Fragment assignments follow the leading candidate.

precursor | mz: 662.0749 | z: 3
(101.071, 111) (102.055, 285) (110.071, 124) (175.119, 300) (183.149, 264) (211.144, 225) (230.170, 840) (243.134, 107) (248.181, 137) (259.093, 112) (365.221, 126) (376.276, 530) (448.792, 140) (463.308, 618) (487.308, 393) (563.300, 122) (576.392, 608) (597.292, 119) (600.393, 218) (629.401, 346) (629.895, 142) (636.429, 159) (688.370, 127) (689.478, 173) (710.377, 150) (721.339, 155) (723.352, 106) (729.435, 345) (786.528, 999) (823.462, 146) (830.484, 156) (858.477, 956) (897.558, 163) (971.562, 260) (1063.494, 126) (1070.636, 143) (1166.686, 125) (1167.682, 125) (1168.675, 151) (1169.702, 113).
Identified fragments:
376.28 y1 +K[TMT6plex]
463.31 y2 +S
576.39 y3 +I
689.48 y4 +I
786.53 y5 +P
487.31 b2 +K[TMT6plex]E
600.39 b3 +L
729.44 b4 +E
365.22 b4++
858.48 b5 +E
971.56 b6 +I
1070.64 b7 +V
897.56 y6-NH3
448.79 y6-H2O++
830.48 a5
183.15 int. PI-CO
211.14 int. PI
243.13 int. EL
259.09 int. EE
101.07 imm. Q
102.06 imm. E
230.17 whole tag
Candidate: K[TMT6plex]ELEEIVQPIISK[TMT6plex]
Estimated confidence: high, 98%
Not ruled out: -
Modifications: a TMT 6/10/11-plex tag on K1 and a TMT 6/10/11-plex tag on K13
Molecular formula: C85[13C]8H160N18[15N]2O26
Calculated monoisotopic mass: 1983.2022 Da
Intensity explained: 74%
Bond coverage: 11 of 12
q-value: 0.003
From protein: Endoplasmic reticulum chaperone BiP (Hspa5, P06761)
Protein positions: 621-633
Observed mass: 1983.203 Da

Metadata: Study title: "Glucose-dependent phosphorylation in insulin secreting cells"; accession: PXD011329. This one is from Rattus norvegicus. Experimental condition: strain: INS-1E; material: cell lysate; medium: Krebs-Ringer bicarbonate HEPES buffer; multiplexed conditions: high glucose 16.7 mM and low glucose 2.5 mM at 5, 30 and 60 min. Digestion was done with trypsin. Instrument: LTQ Orbitrap Elite.